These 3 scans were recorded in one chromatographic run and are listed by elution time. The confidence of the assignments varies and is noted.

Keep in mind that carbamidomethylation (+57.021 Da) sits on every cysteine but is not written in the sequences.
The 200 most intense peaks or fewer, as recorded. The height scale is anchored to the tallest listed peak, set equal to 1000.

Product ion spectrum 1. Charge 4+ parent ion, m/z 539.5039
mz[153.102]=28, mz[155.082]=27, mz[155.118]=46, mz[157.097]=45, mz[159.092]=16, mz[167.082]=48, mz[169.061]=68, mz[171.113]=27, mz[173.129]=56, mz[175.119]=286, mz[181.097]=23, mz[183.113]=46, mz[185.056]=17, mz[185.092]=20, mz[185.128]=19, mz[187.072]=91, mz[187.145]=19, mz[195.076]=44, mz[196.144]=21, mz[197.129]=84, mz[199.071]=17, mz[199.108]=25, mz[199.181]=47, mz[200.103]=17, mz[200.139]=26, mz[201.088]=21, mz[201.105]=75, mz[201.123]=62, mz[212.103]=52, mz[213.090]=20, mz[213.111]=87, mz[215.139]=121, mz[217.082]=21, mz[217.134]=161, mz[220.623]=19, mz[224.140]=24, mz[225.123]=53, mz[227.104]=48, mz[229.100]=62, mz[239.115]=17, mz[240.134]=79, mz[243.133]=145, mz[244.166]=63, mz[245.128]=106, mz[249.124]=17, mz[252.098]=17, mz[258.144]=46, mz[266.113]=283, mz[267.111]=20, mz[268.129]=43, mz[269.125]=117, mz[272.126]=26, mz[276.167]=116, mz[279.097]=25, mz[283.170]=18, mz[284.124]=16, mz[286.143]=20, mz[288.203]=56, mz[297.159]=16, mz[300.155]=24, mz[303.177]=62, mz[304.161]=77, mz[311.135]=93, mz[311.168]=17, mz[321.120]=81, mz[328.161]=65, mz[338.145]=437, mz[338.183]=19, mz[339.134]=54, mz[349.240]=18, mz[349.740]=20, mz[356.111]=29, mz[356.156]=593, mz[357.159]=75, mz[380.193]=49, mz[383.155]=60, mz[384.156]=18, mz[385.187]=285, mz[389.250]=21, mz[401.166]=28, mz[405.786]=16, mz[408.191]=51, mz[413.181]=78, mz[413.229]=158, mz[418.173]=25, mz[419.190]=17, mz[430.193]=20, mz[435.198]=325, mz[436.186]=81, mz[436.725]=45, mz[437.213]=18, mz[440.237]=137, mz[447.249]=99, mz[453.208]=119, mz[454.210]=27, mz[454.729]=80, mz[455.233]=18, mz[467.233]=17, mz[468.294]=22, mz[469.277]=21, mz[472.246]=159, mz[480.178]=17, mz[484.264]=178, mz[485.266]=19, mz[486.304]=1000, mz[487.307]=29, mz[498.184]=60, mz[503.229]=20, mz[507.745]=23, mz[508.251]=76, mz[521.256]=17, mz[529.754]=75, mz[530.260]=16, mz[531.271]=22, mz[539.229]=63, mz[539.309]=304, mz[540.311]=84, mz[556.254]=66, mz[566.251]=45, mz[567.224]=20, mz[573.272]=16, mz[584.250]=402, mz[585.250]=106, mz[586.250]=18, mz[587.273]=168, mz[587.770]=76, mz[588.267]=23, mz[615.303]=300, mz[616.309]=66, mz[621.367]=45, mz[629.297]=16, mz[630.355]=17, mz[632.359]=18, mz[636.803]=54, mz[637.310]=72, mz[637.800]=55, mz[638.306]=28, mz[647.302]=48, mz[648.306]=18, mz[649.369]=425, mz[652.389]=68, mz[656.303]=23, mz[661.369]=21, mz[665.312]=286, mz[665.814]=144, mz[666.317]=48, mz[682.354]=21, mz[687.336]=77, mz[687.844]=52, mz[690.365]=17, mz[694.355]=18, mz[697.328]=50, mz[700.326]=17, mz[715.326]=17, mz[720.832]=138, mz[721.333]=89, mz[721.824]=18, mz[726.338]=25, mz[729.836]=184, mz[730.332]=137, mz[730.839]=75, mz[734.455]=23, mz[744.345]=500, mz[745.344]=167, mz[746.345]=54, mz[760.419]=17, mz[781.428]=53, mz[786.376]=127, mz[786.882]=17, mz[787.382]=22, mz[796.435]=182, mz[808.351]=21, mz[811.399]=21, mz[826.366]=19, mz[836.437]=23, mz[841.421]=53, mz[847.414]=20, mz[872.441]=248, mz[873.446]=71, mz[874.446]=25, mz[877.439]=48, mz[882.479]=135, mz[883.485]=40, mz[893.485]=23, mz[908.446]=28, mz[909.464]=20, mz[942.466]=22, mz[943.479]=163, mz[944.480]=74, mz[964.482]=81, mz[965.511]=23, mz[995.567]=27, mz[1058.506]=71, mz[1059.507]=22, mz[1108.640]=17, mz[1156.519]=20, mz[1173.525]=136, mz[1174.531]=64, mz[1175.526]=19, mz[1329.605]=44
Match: [Delta:H(2)C(2)]-QGGSPMIEGVDDAKEMAHTR (prob. 90%)
Calculated mass: 2153.9834 Da | Precursor error: +1.4 ppm | Intensity explained: 55% | Bond coverage: 19 of 19 | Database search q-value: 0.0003 | Protein match: Unconventional myosin-Va (Myo5a, Q99104)
What each peak is:
y1	175.12
y2	276.17
y3	413.23
y4	484.26
y5	615.30
y6	744.35
y7	872.44
y7^2	436.73
y8	943.48
y8^2	472.25
y9	1058.51
y9^2	529.75
y10	1173.53
y10^2	587.27
y11^2	636.80
y12^2	665.31
y13^2	729.84
y14^2	786.38
b1	155.08
b2	212.10
b3	269.13
b4	356.16
b5	453.21
b6	584.25
b7	697.33
y4-NH3	467.23
y6-H2O	726.34
y12-H2O^2	656.30
y13-H2O^2	720.83
b2-NH3	195.08
b3-NH3	252.10
b4-H2O	338.15
b4-NH3	339.13
b5-H2O	435.20
b5-NH3	436.19
b6-NH3	567.22
a4	328.16
a6	556.25
internal-GV	157.10
internal-SP-H2O	167.08
internal-EG-H2O	169.06
internal-SP	185.09
internal-EG	187.07
internal-AK	200.14
internal-PM-CO	201.11
internal-IE-CO	215.14
internal-IE-H2O	225.12
internal-PM	229.10
internal-HT	239.12
internal-KE-H2O	240.13
internal-IE	243.13
internal-KE	258.14
internal-GVD	272.13
internal-IEG	300.16
internal-EGVD	401.17
internal-DDAK	430.19
b4+i	357.16
b5+i	454.21
y4+i	485.27
y9^2+i	530.26
b6+i	585.25
b6+2i	586.25
y10^2+i	587.77
y10^2+2i	588.27
y5+i	616.31
y11^2+i	637.31
y12^2+i	665.81
y12^2+2i	666.32
y13-H2O^2+i	721.33
y13^2+i	730.33
y13^2+2i	730.84
y6+i	745.34
y6+2i	746.35
y14^2+i	786.88
y14^2+2i	787.38
y7+i	873.45
y7+2i	874.45
y8+i	944.48
y9+i	1059.51
y10+i	1174.53
y10+2i	1175.53

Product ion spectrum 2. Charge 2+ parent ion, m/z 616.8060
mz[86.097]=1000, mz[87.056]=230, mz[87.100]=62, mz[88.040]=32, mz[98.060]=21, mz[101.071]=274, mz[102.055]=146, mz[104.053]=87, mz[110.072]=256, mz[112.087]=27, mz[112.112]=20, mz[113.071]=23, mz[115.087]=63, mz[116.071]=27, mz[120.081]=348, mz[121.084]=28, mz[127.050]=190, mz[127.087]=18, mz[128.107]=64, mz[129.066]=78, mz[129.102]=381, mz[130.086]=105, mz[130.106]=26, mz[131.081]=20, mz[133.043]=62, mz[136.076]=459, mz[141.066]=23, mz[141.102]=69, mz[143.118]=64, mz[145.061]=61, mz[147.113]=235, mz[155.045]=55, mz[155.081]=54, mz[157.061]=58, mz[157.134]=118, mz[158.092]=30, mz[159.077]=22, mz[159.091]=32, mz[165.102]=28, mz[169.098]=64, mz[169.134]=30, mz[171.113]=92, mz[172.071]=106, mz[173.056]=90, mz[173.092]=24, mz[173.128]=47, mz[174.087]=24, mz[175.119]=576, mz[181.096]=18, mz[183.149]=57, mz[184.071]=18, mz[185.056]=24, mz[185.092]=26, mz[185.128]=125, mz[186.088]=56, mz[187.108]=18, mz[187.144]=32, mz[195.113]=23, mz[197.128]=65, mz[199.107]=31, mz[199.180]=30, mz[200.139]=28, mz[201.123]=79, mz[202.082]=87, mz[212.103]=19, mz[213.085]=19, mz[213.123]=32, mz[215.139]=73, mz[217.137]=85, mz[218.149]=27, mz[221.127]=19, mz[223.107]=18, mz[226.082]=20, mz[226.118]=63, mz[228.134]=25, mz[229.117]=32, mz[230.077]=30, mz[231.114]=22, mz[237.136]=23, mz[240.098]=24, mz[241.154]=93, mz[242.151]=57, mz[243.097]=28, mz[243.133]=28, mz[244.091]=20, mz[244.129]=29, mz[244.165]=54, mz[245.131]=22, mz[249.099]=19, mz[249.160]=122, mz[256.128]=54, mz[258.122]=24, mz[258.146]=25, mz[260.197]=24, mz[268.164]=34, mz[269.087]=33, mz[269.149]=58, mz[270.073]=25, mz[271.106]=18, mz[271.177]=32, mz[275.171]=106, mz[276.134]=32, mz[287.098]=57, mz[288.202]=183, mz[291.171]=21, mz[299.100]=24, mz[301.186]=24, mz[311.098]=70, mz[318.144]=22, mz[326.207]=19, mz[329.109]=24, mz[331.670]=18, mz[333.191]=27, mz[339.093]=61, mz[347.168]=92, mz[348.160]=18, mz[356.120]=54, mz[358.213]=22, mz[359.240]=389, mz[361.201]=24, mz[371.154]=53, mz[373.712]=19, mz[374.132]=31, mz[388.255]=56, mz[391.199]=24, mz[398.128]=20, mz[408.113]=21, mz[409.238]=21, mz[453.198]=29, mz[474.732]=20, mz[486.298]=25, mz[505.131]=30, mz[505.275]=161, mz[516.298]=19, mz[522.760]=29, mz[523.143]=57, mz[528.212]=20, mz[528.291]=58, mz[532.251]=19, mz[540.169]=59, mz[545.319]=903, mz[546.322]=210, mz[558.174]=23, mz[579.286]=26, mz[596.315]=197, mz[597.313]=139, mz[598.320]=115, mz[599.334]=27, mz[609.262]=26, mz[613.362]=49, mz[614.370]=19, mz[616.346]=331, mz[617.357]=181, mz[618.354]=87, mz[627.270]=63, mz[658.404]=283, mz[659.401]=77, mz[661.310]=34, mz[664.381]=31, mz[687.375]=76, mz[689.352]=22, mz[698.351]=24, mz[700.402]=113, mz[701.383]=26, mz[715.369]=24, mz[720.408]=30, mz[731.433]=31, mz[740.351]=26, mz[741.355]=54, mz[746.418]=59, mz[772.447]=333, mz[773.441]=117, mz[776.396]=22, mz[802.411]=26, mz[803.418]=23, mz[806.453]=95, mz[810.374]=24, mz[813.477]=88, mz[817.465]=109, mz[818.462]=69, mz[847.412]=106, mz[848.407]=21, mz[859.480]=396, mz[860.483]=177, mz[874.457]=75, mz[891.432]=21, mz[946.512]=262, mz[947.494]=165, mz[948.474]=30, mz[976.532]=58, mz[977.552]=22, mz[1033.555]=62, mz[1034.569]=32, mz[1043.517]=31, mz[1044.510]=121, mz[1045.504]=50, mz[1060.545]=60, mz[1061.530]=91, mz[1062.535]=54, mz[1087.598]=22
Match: GNN[Deamidated]SSNIWALR (prob. 80%) or GN[Deamidated]NSSNIWALR (prob. 15%)
Protein match: Beta-adducin (Add2, Q9QYB8)
What each peak is, taking the likeliest candidate:
y1	175.12
y2	288.20
y3	359.24
y4	545.32
y5	658.40
y6	772.45
y7	859.48
y8	946.51
y9	1061.53
b2	172.07
b3	287.10
b4	374.13
y1-NH3	158.09
y2-NH3	271.18
y4-NH3	528.29
y9-H2O	1043.52
y9-NH3	1044.51
y9-NH3^2	522.76
y10-H2O^2	579.29
b2-NH3	155.05
b3-H2O	269.09
b3-NH3	270.07
b4-H2O	356.12
b6-NH3	558.17
internal-AL-CO	157.13
internal-SN-CO	174.09
internal-SN-H2O	184.07
internal-AL	185.13
internal-NI-CO	200.14
internal-SN	202.08
internal-NI	228.13
internal-NN[Deamidated]	230.08
internal-WA	258.12
immonium L/I	86.10
immonium N	87.06
immonium R-NH3	112.09
immonium W	159.09
immonium L/I+i	87.10
y4+i	546.32
y5+i	659.40
y7+i	860.48
y9-NH3+i	1045.50
y9+i	1062.54

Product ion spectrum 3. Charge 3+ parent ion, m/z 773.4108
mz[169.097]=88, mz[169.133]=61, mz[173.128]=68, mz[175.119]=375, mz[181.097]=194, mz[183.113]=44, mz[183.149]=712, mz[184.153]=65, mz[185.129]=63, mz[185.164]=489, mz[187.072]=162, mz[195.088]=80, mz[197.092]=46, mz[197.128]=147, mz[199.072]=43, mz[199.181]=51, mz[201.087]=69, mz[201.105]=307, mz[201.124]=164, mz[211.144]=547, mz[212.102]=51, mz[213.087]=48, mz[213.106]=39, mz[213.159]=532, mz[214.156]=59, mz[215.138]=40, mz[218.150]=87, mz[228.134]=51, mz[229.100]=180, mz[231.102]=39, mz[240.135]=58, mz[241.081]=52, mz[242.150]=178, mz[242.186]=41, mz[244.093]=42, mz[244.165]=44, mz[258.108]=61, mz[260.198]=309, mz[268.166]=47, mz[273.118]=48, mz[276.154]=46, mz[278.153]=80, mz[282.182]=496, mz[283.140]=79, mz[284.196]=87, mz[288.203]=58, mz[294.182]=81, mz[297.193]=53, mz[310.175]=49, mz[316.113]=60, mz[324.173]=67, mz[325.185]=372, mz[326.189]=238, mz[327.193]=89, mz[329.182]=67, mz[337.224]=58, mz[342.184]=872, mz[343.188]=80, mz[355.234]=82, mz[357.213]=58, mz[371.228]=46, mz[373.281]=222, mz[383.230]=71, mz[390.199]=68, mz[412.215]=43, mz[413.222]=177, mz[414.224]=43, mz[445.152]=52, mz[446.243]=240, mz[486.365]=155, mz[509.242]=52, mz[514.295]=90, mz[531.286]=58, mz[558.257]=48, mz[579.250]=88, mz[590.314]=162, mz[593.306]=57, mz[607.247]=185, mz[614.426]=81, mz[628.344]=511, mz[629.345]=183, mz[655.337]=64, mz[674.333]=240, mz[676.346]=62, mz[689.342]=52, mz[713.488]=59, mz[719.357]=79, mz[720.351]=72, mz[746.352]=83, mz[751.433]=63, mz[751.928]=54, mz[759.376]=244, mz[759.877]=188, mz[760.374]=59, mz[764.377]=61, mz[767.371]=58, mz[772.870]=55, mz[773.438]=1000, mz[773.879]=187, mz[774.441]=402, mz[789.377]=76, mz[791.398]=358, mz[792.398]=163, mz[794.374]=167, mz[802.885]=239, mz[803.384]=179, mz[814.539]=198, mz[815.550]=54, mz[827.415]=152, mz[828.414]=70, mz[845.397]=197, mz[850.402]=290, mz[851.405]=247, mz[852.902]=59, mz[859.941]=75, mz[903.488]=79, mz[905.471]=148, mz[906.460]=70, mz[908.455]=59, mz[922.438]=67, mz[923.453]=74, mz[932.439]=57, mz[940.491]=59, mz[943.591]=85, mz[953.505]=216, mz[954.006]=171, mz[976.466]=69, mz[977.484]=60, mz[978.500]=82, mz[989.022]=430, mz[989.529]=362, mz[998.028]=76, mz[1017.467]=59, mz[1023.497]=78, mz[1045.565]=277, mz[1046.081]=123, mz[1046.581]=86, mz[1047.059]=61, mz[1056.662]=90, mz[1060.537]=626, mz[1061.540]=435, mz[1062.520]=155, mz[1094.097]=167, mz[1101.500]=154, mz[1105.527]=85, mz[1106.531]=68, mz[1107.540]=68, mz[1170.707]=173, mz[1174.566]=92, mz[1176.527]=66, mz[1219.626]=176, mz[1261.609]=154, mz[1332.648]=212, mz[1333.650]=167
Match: MPLATSTDHGHNLQ[Deamidated]TVQLLIK (prob. 95%)
Chemical formula: C101H168N28O32S | Calculated mass: 2317.2100 Da | Precursor error: +0.2 ppm | Intensity explained: 26% | Bond coverage: 14 of 20 | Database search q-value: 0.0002 | Protein match: Spectrin beta chain, non-erythrocytic 1 (Sptbn1, Q62261)
What each peak is:
y2	260.20
y3	373.28
y4	486.37
y5	614.43
y6	713.49
y7	814.54
y8	943.59
y9	1056.66
y10	1170.71
y13^2	751.43
y17^2	953.51
y18^2	989.02
y19^2	1045.57
y20^2	1094.10
b2	229.10
b3	342.18
b4	413.22
b16^2	852.90
y2-H2O	242.19
b3-H2O	324.17
b15-H2O^2	794.37
a2	201.11
internal-PLA	282.18
internal-TVQ	329.18
internal-QLL	355.23
internal-PLAT	383.23
b3+i	343.19
b4+i	414.22
y13^2+i	751.93
y7+i	815.55
y17^2+i	954.01
y18^2+i	989.53

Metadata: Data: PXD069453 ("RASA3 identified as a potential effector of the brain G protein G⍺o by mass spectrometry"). The origin of the sample is Mus musculus. Experimental condition: material: whole brain lysate immunoprecipitate; treatment: control IgG IP; extract: gel plug in-gel tryptic digest. Protease for the digest: trypsin. Measurements were performed with Q Exactive Plus as the instrument.